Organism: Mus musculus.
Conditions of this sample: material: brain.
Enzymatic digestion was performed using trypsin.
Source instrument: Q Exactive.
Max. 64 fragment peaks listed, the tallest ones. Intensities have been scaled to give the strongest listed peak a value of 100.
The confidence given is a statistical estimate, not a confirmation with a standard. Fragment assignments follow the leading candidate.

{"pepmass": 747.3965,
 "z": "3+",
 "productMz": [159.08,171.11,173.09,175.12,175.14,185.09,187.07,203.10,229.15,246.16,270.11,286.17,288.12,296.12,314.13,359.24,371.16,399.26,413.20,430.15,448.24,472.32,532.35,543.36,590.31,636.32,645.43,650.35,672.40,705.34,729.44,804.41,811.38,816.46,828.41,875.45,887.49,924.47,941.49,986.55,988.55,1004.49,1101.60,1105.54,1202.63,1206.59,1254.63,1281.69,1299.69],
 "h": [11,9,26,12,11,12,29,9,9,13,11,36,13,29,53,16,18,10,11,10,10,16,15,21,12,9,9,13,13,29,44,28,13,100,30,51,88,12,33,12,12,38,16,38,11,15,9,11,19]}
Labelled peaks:
int(AS): 159.08
int(VA): 171.11
b2: 173.09
y1: 175.12
int(AD): 187.07
y2: 246.16
b3: 286.17
int(PTD-H2O): 296.12
int(PTD): 314.13
y3: 359.24
b4: 399.26
int(PTDV): 413.20
int(NADE): 430.15
y4: 472.32
y5: 543.36
y13++: 650.35
y6: 672.40
b8-NH3: 811.38
y8: 816.46
b8: 828.41
y9: 887.49
b9-NH3: 924.47
b9: 941.49
y11: 1101.60
y12: 1202.63
b12: 1254.63
y13-H2O: 1281.69
y13: 1299.69
Assignment: TALINADELPTDVASGEALLAR
Confidence: very strong
Formula: C96H162N26O35
Calculated mass: 2239.1696 Da
Matched intensity: 62%
Cleavages seen: 16 of 21
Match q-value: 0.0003
Precursor neutral mass: 2239.168 Da
Residues the ladder does not order: T1-A2, N5-E8, S15-G16